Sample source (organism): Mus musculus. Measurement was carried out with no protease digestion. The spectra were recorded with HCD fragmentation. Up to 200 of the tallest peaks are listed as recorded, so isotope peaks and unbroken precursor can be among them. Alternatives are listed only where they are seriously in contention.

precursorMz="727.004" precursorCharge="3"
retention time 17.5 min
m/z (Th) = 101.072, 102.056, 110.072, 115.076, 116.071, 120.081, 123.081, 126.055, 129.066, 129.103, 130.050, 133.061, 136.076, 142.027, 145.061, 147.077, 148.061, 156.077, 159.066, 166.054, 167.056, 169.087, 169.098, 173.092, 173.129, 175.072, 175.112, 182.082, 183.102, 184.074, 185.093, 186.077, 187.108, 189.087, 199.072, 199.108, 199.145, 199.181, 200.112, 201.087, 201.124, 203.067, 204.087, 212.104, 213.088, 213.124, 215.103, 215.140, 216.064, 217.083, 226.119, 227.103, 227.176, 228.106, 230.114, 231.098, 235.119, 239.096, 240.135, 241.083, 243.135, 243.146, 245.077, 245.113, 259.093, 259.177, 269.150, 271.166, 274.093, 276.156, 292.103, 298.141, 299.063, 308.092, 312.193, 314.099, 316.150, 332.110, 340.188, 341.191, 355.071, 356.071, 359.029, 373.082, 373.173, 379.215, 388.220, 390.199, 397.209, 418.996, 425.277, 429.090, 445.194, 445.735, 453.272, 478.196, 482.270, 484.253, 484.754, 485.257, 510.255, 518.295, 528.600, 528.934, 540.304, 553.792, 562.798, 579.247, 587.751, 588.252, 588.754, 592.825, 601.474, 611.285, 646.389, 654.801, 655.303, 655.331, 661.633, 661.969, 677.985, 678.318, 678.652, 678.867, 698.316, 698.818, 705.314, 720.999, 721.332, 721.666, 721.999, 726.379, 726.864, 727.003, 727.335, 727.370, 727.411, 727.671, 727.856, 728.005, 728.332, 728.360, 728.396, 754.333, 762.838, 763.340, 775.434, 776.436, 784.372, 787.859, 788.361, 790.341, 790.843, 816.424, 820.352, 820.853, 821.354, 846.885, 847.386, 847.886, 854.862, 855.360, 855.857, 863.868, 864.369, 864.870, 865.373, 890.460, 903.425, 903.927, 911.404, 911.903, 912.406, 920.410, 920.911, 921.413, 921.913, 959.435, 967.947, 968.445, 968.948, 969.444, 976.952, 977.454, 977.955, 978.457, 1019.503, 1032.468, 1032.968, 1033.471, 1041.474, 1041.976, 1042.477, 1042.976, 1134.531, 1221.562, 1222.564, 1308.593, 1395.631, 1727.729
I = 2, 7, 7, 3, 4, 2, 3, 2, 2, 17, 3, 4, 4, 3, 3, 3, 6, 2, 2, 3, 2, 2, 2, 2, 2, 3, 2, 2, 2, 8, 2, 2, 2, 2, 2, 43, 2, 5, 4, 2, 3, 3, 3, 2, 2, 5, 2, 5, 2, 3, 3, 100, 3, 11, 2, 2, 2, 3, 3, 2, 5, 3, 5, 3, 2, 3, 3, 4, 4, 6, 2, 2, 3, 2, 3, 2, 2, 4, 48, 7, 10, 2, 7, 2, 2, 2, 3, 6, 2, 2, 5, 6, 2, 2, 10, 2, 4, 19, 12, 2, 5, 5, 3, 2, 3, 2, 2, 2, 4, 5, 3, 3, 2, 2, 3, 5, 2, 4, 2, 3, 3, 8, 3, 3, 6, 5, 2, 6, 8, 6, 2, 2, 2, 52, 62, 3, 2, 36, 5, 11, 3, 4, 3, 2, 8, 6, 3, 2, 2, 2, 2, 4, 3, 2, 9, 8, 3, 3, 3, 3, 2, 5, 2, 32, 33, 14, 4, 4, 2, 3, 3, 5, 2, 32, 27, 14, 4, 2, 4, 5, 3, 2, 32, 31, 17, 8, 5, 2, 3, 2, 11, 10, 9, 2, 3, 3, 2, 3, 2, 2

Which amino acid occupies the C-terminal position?
E, that is, glutamate.

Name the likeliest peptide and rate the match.
1. PEILSDESSSDEDEKKNKE	99%

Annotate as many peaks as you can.
Imm-E at 102.056; y1-18 at 130.050; int(SS-28) at 147.077; y1 at 148.061; int(LS-28) at 173.129; int(SS) at 175.072; int(ES-28) at 189.087; int(ES-18) at 199.072; a2 at 199.108; int(IL-28) at 199.181; a2+i at 200.112; int(LS) at 201.124; int(SD) at 203.067; int(EI-28) at 215.140; int(ES) at 217.083; b2 at 227.103; int(IL) at 227.176; b2+i at 228.106; int(EI) at 243.135; int(KN) at 243.146; int(DE) at 245.077; y2 at 276.156; int(LSD-18) at 298.141; a3 at 312.193; int(SDE-18) at 314.099; int(LSD) at 316.150; int(SDE) at 332.110; b3 at 340.188; b3+i at 341.191; y3-17 at 373.173; y6-18^2 at 379.215; y6^2 at 388.220; y3 at 390.199; a4 at 425.277; int(LSDE) at 445.194; y7^2 at 445.735; b4 at 453.272; y8^2 at 510.255; y4 at 518.295; b5 at 540.304; y10^2 at 611.285; y5 at 646.389; y11^2 at 654.801; y11^2+i at 655.303; b6 at 655.331; y12^2 at 698.316; y12^2+i at 698.818; prec-18^3 at 720.999; prec-18^3+i at 721.332; prec-18^3+2i at 721.666; prec-18^3+3i at 721.999; prec^3 at 727.003; prec^3+i at 727.335; prec^3+2i at 727.671; prec^3+3i at 728.005; y13^2 at 762.838; y13^2+i at 763.340; y6 at 775.434; y6+i at 776.436; b7 at 784.372; y14^2 at 820.352; y14^2+i at 820.853; y14^2+2i at 821.354; y15-18^2 at 854.862; y15-17^2 at 855.360; y15-17^2+i at 855.857; y15^2 at 863.868; y15^2+i at 864.369; y15^2+2i at 864.870; y15^2+3i at 865.373; y7 at 890.460; y16-18^2 at 911.404; y16-17^2 at 911.903; y16-17^2+i at 912.406; y16^2 at 920.410; y16^2+i at 920.911; y16^2+2i at 921.413; y16^2+3i at 921.913; y17-18^2 at 967.947; y17-18^2+i at 968.445; y17-18^2+2i at 968.948; y17-18^2+3i at 969.444; y17^2 at 976.952; y17^2+i at 977.454; y17^2+2i at 977.955; y17^2+3i at 978.457; y8 at 1019.503; y18-18^2 at 1032.468; y18-18^2+i at 1032.968; y18-18^2+2i at 1033.471; y18^2 at 1041.474; y18^2+i at 1041.976; y18^2+2i at 1042.477; y18^2+3i at 1042.976; y9 at 1134.531; y10 at 1221.562; y10+i at 1222.564; y11 at 1308.593; y12 at 1395.631

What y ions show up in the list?
y1, y2, y3, y4, y5, y6, y7, y8, y9, y10, y11, y12, y13, y14, y15, y16, y17 and y18.

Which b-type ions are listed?
b2, b3, b4, b5, b6 and b7.

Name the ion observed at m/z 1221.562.
m/z 1221.562: y10, the last 10 residues (SDEDEKKNKE), charge 1+.

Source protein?
Protein DEK (Dek, Q7TNV0), residues 227 to 245.